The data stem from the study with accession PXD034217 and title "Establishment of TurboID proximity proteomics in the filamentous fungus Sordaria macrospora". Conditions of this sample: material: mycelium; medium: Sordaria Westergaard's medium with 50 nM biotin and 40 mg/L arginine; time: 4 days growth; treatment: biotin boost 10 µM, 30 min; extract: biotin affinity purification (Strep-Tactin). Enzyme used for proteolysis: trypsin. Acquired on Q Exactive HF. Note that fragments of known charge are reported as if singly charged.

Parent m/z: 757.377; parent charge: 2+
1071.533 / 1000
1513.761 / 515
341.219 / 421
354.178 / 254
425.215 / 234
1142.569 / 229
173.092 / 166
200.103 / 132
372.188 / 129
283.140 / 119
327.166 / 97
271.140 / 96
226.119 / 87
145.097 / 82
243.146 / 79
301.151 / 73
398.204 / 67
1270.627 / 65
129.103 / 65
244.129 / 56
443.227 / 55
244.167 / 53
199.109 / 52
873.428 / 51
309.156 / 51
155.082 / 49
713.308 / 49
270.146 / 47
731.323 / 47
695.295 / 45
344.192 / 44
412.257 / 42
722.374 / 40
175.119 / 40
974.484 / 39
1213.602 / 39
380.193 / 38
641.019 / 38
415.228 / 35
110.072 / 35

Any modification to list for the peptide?
Modifications to report: none.

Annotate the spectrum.
244.167 y2 +PK; 341.219 y3 +P; 412.257 y4 +A; 873.428 y9; 974.484 y10 +T; 1071.533 y11 +P; 1142.569 y12 +A; 1213.602 y13 +A; 1270.627 y14 +G; 173.092 b2 +TA; 244.129 b3 +A; 301.151 b4 +G; 372.188 b5 +A; 443.227 b6 +A; 129.103 y1-H2O; 155.082 b2-H2O; 226.119 b3-H2O; 283.140 b4-H2O; 354.178 b5-H2O; 425.215 b6-H2O; 145.097 a2; 344.192 a5; 415.228 a6; 1513.761 parent; 199.109 internal PT; 200.103 internal AAG; 270.146 internal APT; 271.140 internal AAGA

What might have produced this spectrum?
TAAGAAPTDASTSAPPK
Confidence: high, 99%